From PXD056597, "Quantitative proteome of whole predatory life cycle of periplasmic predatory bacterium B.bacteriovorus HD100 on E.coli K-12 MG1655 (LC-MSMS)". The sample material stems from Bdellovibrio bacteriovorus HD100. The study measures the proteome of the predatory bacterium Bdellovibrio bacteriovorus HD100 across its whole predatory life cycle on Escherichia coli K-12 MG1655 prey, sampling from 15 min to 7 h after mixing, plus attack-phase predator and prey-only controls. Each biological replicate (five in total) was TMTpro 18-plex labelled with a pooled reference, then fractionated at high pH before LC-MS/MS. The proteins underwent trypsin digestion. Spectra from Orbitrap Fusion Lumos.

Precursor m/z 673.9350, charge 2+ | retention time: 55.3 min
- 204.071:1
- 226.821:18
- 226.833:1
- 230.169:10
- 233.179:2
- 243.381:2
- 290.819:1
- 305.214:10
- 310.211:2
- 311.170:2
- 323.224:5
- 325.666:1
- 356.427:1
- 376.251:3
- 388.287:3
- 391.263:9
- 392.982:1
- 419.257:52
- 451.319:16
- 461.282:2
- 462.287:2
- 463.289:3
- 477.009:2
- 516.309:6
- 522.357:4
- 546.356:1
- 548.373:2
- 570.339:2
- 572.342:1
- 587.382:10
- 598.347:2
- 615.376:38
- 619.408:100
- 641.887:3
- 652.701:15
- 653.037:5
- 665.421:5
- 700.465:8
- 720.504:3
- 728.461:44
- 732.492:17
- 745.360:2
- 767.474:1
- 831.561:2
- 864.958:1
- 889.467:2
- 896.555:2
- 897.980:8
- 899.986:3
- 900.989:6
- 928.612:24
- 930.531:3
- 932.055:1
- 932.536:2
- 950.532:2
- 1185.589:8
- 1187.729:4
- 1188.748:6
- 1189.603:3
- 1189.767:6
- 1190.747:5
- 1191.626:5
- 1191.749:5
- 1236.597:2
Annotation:
intact tag 305.21
int. PVI 310.21
a1 391.26
b1 419.26
y1 451.32
b2 516.31
y2 522.36
a3 587.38
b3-NH3 598.35
b3 615.38
y3 619.41
precursor-NH3++ 665.42
a4 700.47
b4 728.46
y4 732.49
y5 831.56
b6 896.56
y6 928.61
Match: (+304.21)-NPVIPAK(+304.21)
Chance of being right: 99%
Modifications: a TMTpro tag on the N-terminus and a TMTpro tag on K7
Formula: C50[13C]14H109N11[15N]4O15
Explained intensity: 68%
Bond coverage: 6 of 6
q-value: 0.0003
Protein: Glutamine--fructose-6-phosphate aminotransferase [isomerizing] (glmS, Q6MHW0)
Location: 354-360
Precursor neutral mass: 1345.855 Da
Order taken from the database: none